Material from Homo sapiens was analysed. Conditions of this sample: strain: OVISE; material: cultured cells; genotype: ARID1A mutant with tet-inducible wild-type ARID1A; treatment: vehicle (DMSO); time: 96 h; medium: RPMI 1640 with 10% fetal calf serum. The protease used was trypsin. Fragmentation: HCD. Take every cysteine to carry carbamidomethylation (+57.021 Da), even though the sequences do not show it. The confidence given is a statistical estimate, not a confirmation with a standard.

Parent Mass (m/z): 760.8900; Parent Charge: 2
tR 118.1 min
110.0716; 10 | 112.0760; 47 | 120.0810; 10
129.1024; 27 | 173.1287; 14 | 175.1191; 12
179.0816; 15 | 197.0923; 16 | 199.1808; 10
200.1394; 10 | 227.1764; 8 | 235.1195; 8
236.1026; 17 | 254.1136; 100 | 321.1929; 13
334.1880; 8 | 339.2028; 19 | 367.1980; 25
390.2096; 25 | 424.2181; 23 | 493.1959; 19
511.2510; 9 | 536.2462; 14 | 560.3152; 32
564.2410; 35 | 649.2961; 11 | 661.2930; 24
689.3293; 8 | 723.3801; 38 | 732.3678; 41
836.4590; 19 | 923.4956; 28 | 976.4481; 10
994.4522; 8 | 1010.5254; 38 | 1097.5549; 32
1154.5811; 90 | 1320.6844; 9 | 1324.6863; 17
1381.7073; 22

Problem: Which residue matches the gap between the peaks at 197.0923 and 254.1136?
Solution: The gap amounts to 57.0213; the matching residue is glycine (G) at residue mass 57.0215.

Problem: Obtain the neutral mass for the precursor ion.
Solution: Taking the proton mass 1.00728 off the m/z and then multiplying by 2 gives 1519.765 Da.

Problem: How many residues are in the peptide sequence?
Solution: Number of residues: 16.

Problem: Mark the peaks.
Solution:
175.1191 → y1
390.2096 → y4
560.3152 → y6
723.3801 → y7
836.4590 → y8
923.4956 → y9
1010.5254 → y10
1097.5549 → y11
1154.5811 → y12
1324.6863 → y14
1381.7073 → y15
197.0923 → b2
254.1136 → b3
367.1980 → b4
424.2181 → b5
511.2510 → b6
179.0816 → b2-H2O
236.1026 → b3-H2O
112.0760 → a1
339.2028 → a4

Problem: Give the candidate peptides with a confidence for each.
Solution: [+42.0106]-PGGLGSSSLYGLGASR
Confidence in the match: 99%

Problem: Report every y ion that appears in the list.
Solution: y1, y4, y6, y7, y8, y9, y10, y11, y12, y14 and y15.

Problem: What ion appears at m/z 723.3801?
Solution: The annotation at m/z 723.3801 is y7, which stands for the last 7 residues (YGLGASR), charge 1+.

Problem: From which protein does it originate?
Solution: Keratin, type II cytoskeletal 7 (KRT7, P08729), residues 31 to 46.

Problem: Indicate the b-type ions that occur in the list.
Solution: b2, b3, b4, b5 and b6.